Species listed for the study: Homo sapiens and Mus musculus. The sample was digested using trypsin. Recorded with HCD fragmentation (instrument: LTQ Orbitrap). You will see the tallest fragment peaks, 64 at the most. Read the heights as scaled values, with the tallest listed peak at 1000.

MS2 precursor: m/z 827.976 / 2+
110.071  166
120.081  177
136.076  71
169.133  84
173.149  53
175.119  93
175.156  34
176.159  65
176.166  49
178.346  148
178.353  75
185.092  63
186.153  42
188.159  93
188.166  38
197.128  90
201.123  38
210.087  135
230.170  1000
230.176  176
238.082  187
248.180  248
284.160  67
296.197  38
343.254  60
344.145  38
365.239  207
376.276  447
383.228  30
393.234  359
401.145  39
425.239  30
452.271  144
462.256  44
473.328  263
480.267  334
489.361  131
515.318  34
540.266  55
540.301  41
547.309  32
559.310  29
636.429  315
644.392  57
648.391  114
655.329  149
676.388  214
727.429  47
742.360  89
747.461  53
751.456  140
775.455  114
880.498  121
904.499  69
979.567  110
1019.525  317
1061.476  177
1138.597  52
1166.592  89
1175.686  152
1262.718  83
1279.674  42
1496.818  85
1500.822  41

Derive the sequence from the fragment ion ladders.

Precursor m/z 827.976, charge 2+, neutral mass 1653.937 Da.

y ions: C-terminus first, starting mass water plus a proton (19.018):
y1 376.276: +357.258 = K(+229.16)
y2 489.361: +113.085 = L/I
y3 636.429: +147.068 = F
y4 751.456: +115.027 = D
y5 880.498: +129.042 = E
y6 979.567: +99.069 = V
y8 1175.686: +196.119 = a mass that would fit P + V
y9 1262.718: +87.032 = S
Final y -> MH+: 392.23 = Y with the terminal +229.16

b fragments, read from the N-terminus, starting with one proton (1.007):
b1 393.234: +392.227 = Y with the terminal +229.16
b2 480.267: +87.033 = S
b4 676.388: +196.121 = a mass that would fit P + V
b5 775.455: +99.067 = V
b6 904.499: +129.044 = E
b7 1019.525: +115.026 = D
b8 1166.592: +147.067 = F
b9 1279.674: +113.082 = L/I
Subtract the last b ion from the whole peptide (MH+, less water): 357.26 = K(+229.16)

Together the steps give [TMT6plex]-YS<gap 196.121>VEDFLK[TMT6plex], with each open stretch written as its mass. Each L may be isoleucine.

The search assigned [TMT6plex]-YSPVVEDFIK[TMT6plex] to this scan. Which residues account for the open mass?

PV accounts for the 196.121 gap (calc. 196.121).
Peptide mass: 1653.938 Da (calculated).

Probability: 0.99
Matched peaks:
120.081: F immonium
136.076: Y immonium
169.133: int. PV-CO
185.092: int. SP
197.128: int. PV
230.170: cleaved tag
284.160: int. SPV
296.197: int. PVV
344.145: int. VED
365.239: a1+
376.276: y1+
383.228: int. SPVV
393.234: b1+
425.239: int. PVVE
452.271: a2+
462.256: b2-H2O+
480.267: b2+
489.361: y2+
540.266: int. PVVED
559.310: b3-H2O+
636.429: y3+
648.391: a4+
676.388: b4+
747.461: a5+
751.456: y4+
775.455: b5+
880.498: y5+
904.499: b6+
979.567: y6+
1019.525: b7+
1138.597: a8+
1166.592: b8+
1175.686: y8+
1262.718: y9+
1279.674: b9+